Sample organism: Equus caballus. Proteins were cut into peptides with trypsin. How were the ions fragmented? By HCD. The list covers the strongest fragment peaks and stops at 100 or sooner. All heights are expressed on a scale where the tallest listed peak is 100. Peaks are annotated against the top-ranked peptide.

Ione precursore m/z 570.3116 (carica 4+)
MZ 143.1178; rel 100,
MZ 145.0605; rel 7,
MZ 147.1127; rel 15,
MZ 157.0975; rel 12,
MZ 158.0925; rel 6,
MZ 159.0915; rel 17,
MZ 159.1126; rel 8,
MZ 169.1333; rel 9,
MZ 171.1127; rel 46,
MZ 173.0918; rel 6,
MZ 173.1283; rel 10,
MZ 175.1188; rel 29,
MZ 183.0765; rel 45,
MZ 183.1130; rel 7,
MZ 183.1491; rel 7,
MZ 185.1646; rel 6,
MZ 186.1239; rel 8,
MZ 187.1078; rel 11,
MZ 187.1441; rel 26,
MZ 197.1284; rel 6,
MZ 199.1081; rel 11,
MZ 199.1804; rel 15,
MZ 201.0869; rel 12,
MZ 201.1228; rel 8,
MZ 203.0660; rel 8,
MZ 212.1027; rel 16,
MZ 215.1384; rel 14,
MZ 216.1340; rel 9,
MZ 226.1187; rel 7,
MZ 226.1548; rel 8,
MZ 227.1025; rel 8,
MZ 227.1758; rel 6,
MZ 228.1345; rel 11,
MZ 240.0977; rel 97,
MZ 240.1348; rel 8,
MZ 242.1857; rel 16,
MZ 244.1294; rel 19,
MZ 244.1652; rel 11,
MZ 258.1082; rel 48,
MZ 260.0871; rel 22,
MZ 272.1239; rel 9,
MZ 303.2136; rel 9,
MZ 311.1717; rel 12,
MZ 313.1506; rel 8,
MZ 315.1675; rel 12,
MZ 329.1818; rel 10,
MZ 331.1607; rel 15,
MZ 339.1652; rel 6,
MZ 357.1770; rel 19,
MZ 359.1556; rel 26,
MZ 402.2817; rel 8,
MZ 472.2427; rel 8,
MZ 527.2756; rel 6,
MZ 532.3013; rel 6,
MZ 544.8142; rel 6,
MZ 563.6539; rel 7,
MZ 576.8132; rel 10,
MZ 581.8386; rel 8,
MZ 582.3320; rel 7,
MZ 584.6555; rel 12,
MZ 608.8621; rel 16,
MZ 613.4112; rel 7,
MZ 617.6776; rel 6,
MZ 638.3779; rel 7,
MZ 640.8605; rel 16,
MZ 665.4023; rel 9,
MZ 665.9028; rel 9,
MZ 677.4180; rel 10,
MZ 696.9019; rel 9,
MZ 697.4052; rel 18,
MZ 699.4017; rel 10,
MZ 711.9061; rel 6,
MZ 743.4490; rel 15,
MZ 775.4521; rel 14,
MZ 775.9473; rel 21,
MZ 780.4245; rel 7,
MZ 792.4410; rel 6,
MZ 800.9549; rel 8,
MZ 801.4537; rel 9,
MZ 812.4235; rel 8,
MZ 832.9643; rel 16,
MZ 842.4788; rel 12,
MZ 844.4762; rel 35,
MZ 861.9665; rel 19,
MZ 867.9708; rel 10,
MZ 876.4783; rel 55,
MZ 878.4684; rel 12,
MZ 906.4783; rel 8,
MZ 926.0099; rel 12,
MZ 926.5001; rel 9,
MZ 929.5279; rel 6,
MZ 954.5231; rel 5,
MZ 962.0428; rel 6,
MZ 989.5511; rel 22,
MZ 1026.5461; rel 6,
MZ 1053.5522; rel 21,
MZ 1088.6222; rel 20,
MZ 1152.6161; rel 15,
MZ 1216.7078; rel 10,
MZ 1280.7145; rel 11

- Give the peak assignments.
  y1 (175.1188), y9(2+) (532.3013), y10(2+) (581.8386), y11(2+) (638.3779), y12(2+) (711.9061), y13(2+) (775.9473), y15(2+) (861.9665), y16(2+) (926.0099), y16(3+) (617.6776), y17(2+) (954.5231), b2 (171.1127), y1-NH3 (158.0925), y8-NH3 (989.5511), a2 (143.1178), int. AEG-H2O (240.0977), int. AEG (258.1082), int. EGK (315.1675), int. VAEG (357.1770)

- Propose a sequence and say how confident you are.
  AVAEGKGDQFLVGTSRNFILR (0.99)